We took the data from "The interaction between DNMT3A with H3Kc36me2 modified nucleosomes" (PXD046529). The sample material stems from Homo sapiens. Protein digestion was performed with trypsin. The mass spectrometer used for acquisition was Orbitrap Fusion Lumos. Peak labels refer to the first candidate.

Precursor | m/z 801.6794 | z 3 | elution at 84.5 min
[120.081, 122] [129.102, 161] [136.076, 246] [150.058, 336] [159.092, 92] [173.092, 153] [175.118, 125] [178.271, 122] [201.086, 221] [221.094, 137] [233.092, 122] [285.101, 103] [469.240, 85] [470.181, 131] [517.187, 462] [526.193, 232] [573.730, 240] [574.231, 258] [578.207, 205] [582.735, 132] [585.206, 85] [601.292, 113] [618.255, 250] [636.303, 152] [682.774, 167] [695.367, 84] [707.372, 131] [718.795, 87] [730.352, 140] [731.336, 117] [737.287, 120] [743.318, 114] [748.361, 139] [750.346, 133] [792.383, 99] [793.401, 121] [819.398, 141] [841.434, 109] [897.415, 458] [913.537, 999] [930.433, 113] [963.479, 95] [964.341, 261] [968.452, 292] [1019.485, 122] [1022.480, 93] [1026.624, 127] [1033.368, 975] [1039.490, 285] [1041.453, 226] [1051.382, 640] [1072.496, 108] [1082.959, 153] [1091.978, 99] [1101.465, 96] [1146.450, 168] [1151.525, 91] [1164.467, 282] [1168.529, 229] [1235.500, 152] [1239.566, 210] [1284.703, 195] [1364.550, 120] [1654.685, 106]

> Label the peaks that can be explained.
y(1) 150.058, y(2) 221.094, y(6) 636.303, y(7) 750.346, y(8) 897.415, y(9) 968.452, y(10) 1039.490, y(11) 1168.529, y(12) 1239.566, b(2) 285.101, b(4) 470.181, b(5) 585.206, b(8) 964.341, b(9) 1051.382, b(9)++ 526.193, b(10) 1164.467, b(10)++ 582.735, b(11) 1235.500, b(11)++ 618.255, b(12) 1364.550, b(12)++ 682.774, b(19)++ 1041.453, b(20)++ 1091.978, b(7)-CH4SO 737.287, b(9)-H2O 1033.368, b(9)-H2O++ 517.187, b(10)-H2O 1146.450, b(10)-H2O++ 573.730, b(20)-H2O++ 1082.959, int(TA) 173.092, int(AE) 201.086, imm(F) 120.081, imm(Y) 136.076, b(10)-H2O++ 13C 574.231

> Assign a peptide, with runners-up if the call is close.
HM[+15.9949]NADTDYSIAEAAFNKGETAM
P(correct): 0.98